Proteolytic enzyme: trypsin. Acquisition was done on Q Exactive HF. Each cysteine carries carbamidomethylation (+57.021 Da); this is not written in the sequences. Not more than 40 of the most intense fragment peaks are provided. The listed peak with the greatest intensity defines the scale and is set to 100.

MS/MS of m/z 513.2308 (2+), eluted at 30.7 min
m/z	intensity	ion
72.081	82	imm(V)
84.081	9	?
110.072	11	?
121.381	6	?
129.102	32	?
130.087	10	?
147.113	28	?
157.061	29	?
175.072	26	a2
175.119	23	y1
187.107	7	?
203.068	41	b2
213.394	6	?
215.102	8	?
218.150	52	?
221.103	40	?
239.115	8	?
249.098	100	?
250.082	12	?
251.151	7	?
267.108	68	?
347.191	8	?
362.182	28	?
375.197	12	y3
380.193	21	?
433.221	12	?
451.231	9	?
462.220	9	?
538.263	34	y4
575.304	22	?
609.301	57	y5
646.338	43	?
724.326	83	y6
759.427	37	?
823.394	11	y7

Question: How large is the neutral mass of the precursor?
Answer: Mass (neutral) 1024.447 Da, computed as (m/z − 1.00728) × 2.

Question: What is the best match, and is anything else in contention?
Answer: SDVDAYAER
ID confidence: 99%
Probable second peptide in the scan: EHLAIDEAK, 2+, precursor 513.27. Ions: y1 at 147.113, y2 at 218.150, b2 at 267.108, y3 at 347.191, b3 at 380.193, b4 at 451.231, y4 at 462.220, y5 at 575.304, y6 at 646.338, y7 at 759.427